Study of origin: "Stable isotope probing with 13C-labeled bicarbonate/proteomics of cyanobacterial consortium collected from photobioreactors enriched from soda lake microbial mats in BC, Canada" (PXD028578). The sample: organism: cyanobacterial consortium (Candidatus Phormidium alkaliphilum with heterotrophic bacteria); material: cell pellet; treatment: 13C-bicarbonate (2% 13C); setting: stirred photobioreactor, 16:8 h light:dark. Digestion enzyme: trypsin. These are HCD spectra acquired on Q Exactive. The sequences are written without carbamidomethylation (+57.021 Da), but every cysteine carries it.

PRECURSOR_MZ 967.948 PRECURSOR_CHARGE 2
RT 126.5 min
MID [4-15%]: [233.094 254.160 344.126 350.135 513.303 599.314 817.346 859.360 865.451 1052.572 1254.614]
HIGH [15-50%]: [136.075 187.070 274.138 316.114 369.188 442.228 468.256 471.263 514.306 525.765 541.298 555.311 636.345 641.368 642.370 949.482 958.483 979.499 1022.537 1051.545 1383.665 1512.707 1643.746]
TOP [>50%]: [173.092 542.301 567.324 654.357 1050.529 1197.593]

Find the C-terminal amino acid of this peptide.
Threonine [T].

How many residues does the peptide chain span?
Number of residues: 19.

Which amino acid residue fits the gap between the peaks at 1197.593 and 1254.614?
The gap equals 57.021 and corresponds to glycine (G), which has a residue mass of 57.021.

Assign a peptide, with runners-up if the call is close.
RPDVVSPGGNAFGEEMTAT (firm, 99%)

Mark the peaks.
173.092 is y2-H2O, 187.070 is int. GE, 233.094 is int. MT, 254.160 is b2, 274.138 is y3-H2O, 316.114 is int. GEE, 369.188 is b3, 468.256 is b4, 525.765 is b11++, 567.324 is b5, 636.345 is b6-H2O, 654.357 is b6, 865.451 is b9, 979.499 is b10, 1022.537 is a11, 1050.529 is b11, 1197.593 is b12, 1254.614 is b13, 1383.665 is b14, 1512.707 is b15, 1643.746 is b16

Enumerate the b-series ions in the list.
b2, b3, b4, b5, b6, b9, b10, b11, b12, b13, b14, b15 and b16.

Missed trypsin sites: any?
No, none.